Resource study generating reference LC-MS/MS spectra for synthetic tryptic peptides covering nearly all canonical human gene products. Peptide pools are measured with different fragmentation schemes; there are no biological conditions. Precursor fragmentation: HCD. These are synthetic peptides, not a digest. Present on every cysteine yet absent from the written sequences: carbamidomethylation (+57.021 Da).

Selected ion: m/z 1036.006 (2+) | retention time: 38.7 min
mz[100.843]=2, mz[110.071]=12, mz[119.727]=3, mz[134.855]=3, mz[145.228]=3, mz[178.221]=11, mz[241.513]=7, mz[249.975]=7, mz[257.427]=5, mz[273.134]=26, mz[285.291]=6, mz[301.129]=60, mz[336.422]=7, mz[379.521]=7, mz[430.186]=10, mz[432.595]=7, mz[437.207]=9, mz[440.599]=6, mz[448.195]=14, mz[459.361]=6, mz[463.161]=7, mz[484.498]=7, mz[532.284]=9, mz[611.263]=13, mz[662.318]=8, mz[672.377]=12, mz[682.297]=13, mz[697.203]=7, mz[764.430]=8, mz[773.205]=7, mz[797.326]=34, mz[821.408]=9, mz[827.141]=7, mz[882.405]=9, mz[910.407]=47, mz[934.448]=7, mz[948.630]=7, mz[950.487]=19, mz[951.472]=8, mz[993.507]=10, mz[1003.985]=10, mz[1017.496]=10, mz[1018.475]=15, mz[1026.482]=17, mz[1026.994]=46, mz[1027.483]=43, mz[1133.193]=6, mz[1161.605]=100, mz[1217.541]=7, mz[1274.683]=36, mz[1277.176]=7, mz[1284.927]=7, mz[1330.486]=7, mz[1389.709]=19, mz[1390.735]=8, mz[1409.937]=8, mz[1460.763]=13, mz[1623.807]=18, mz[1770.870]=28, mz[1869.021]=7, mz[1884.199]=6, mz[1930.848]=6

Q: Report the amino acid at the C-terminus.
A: R = arginine.

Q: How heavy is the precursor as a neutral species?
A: Taking the proton mass 1.00728 off the m/z and then multiplying by 2 gives 2069.997 Da.

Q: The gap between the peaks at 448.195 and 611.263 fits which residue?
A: Gap of 163.068 observed, consistent with residue mass 163.063 for tyrosine (Y).

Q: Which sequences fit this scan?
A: HYFYADLPAGYQITQQR [very high]

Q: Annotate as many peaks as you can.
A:
H immonium 110.071
a2 273.134
b2 301.129
b3-H2O 430.186
b3 448.195
y4 532.284
b4 611.263
b5 682.297
b6 797.326
b7 910.407
y8 993.507
prec-H2O^2 1026.994
prec-NH3^2 1027.483
y10 1161.605
y11 1274.683
y12 1389.709
y13 1460.763
y14 1623.807
y15 1770.870

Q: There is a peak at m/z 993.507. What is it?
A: m/z 993.507: y8, the last 8 residues (GYQITQQR), charge 1+.

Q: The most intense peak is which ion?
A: m/z 1161.605 is labelled y10, which refers to the last 10 residues (PAGYQITQQR), charge 1+.

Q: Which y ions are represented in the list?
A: y4, y8, y10, y11, y12, y13, y14 and y15.